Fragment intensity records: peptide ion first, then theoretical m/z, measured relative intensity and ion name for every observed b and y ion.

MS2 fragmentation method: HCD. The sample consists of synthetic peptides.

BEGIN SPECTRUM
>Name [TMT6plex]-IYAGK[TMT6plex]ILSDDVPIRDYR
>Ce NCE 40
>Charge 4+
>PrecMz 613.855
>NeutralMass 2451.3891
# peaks
(175.119,12) (y1)
(338.182,100) (y2)
(343.254,12) (b1)
(410.227,6) (y6(2+))
(453.209,2) (y3)
(459.761,30) (y7(2+))
(496.321,13) (b5(2+))
(506.318,5) (b2)
(517.275,4) (y8(2+))
(552.863,8) (b6(2+))
(577.355,3) (b3)
(609.405,3) (b7(2+))
(634.376,1) (b4)
(705.745,4) (b15(3+))
(710.434,5) (b9(2+))
(767.948,16) (b10(2+))
(817.482,1) (b11(2+))
(819.447,1) (y6)
END SPECTRUM

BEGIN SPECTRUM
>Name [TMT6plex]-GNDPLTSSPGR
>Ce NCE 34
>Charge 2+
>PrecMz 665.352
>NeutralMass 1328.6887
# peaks
(175.119,5) (y1)
(287.192,3) (b1)
(329.193,6) (y3)
(401.235,3) (b2)
(416.225,2) (y4)
(503.257,2) (y5)
(516.262,100) (b3)
(604.305,2) (y6)
(613.314,2) (b4)
(726.398,4) (b5)
(814.442,79) (y8)
(827.446,2) (b6)
(914.478,2) (b7)
(929.469,1) (y9)
(1001.510,5) (b8)
(1043.512,1) (y10)
(1155.584,2) (b10)
END SPECTRUM

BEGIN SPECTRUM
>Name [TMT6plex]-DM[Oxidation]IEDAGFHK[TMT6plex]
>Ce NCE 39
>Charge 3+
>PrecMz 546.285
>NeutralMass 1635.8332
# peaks
(257.171,100) (y2(2+))
(330.705,14) (y3(2+))
(345.197,10) (b1)
(359.216,15) (y4(2+))
(376.276,71) (y1)
(394.734,38) (y5(2+))
(452.248,3) (y6(2+))
(492.233,10) (b2)
(513.335,45) (y2)
(516.769,1) (y7(2+))
(605.317,7) (b3)
(660.403,4) (y3)
(717.424,7) (y4)
(734.359,2) (b4)
(788.462,2) (y5)
(849.386,8) (b5)
(903.489,2) (y6)
(920.423,2) (b6)
(977.445,5) (b7)
(1032.531,4) (y7)
(1124.513,1) (b8)
END SPECTRUM

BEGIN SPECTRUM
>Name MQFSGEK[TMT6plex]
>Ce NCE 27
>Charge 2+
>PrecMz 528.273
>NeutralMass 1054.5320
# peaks
(260.106,90) (b2)
(325.190,1) (y4(2+))
(376.276,22) (y1)
(398.724,8) (y5(2+))
(407.175,18) (b3)
(462.753,8) (y6(2+))
(494.207,4) (b4)
(505.318,10) (y2)
(562.340,36) (y3)
(649.372,60) (y4)
(796.440,100) (y5)
(924.499,2) (y6)
END SPECTRUM

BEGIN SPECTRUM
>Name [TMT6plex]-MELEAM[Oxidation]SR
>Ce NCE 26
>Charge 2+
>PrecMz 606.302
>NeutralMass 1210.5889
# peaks
(175.119,35) (y1)
(262.151,10) (y2)
(361.211,30) (b1)
(480.223,71) (y4)
(490.253,49) (b2)
(603.337,22) (b3)
(609.266,11) (y5)
(722.350,34) (y6)
(732.380,100) (b4)
(803.417,35) (b5)
(851.393,31) (y7)
(950.452,37) (b6)
(1037.484,20) (b7)
END SPECTRUM

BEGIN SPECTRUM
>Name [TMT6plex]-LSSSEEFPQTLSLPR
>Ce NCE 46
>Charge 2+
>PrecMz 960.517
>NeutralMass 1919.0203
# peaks
(175.119,47) (y1)
(272.172,61) (y2)
(343.254,63) (b1)
(385.256,12) (y3)
(430.286,35) (b2)
(472.288,15) (y4)
(517.318,23) (b3)
(585.372,10) (y5)
(604.350,29) (b4)
(686.420,6) (y6)
(733.393,61) (b5)
(814.478,2) (y7)
(862.436,100) (b6)
(911.531,14) (y8)
(1009.504,31) (b7)
(1058.599,9) (y9)
(1187.642,3) (y10)
(1234.615,2) (b9)
(1403.717,1) (y12)
(1490.749,1) (y13)
(1577.781,1) (y14)
END SPECTRUM

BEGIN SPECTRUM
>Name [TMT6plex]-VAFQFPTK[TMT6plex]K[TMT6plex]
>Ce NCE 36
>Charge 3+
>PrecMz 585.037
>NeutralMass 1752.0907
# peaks
(329.239,75) (b1)
(367.270,9) (y2(2+))
(376.276,39) (y1)
(400.276,64) (b2)
(417.794,3) (y3(2+))
(466.321,100) (y4(2+))
(539.855,49) (y5(2+))
(547.344,54) (b3)
(603.884,28) (y6(2+))
(675.403,87) (b4)
(677.418,49) (y7(2+))
(689.418,15) (b8(2+))
(712.937,93) (y8(2+))
(733.534,10) (y2)
(822.471,46) (b5)
(834.581,13) (y3)
(919.524,1) (b6)
(931.634,85) (y4)
(1020.572,4) (b7)
(1078.703,22) (y5)
(1206.761,6) (y6)
(1353.829,2) (y7)
END SPECTRUM

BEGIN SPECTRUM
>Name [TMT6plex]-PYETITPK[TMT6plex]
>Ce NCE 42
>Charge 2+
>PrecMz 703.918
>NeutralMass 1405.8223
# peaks
(327.223,3) (b1)
(376.276,38) (y1)
(473.328,100) (y2)
(490.286,17) (b2)
(574.376,20) (y3)
(619.329,33) (b3)
(687.460,4) (y4)
(720.377,34) (b4)
(788.508,4) (y5)
(833.461,14) (b5)
(917.551,3) (y6)
(934.508,8) (b6)
END SPECTRUM

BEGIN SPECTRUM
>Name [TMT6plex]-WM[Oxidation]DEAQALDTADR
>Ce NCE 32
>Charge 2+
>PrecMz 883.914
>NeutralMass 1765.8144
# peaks
(175.119,74) (y1)
(361.183,6) (y3)
(416.250,29) (b1)
(462.231,100) (y4)
(563.285,3) (b2)
(577.258,10) (y5)
(678.312,19) (b3)
(690.342,6) (y6)
(761.379,10) (y7)
(807.354,6) (b4)
(878.392,6) (b5)
(889.437,6) (y8)
(960.474,16) (y9)
(1006.450,6) (b6)
(1077.487,6) (b7)
(1089.517,35) (y10)
(1190.571,3) (b8)
(1204.544,10) (y11)
(1305.598,13) (b9)
(1351.579,3) (y12)
(1592.710,6) (b12)
END SPECTRUM

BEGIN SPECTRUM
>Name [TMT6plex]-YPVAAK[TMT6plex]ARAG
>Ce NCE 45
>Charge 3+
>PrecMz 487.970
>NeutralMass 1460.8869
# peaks
(147.076,2) (y2)
(303.178,5) (y3)
(366.240,7) (y5(2+))
(374.215,8) (y4)
(393.234,100) (b1)
(437.277,6) (y7(2+))
(486.811,4) (y8(2+))
(490.286,10) (b2)
(535.338,72) (y9(2+))
(544.847,12) (b6(2+))
(580.366,5) (b7(2+))
(589.355,20) (b3)
(660.392,14) (b4)
(731.429,5) (b5)
(802.510,4) (y6)
(873.547,13) (y7)
(972.615,9) (y8)
(1069.668,16) (y9)
END SPECTRUM

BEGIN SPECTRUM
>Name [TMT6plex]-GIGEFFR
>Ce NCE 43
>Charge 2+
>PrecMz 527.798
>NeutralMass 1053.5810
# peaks
(175.119,66) (y1)
(287.192,22) (b1)
(322.187,8) (y2)
(400.276,18) (b2)
(457.297,27) (b3)
(469.256,26) (y3)
(586.340,100) (b4)
(598.298,2) (y4)
(655.320,11) (y5)
(733.408,28) (b5)
(768.404,5) (y6)
END SPECTRUM